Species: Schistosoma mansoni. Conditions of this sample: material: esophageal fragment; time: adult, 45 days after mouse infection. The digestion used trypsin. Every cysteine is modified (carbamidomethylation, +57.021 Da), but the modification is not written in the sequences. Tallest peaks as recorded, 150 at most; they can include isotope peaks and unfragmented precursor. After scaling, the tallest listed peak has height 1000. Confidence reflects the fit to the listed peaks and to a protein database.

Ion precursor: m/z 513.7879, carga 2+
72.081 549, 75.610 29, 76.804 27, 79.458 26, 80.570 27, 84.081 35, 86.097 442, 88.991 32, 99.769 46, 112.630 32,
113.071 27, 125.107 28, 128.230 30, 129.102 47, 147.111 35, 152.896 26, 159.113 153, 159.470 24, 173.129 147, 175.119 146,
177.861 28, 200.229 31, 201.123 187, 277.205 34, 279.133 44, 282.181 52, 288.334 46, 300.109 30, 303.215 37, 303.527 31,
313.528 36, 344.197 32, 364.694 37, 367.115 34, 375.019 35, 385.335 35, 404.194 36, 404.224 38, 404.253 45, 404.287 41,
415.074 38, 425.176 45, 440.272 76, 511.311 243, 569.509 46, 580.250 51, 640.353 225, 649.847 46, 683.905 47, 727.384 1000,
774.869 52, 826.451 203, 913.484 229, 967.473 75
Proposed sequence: LSVSEAHKR, almost certain
Modified residues: none; Elemental formula: C43H75N15O14; Calculated monoisotopic mass: 1025.5618 Da; Precursor error: -0.5 ppm; Backbone bonds with an ion: 8 of 8; Measured neutral mass: 1025.561 Da; Order not shown by the fragments: none
Ion assignments:
727.38	y6
72.08	V immonium
86.10	L/I immonium
511.31	y4
913.48	y8
640.35	y5
826.45	y7
201.12	b2
173.13	a2
175.12	y1
440.27	y3
282.18	b3-H2O
425.18	int SEAH
303.22	y2
84.08	K-NH3 immonium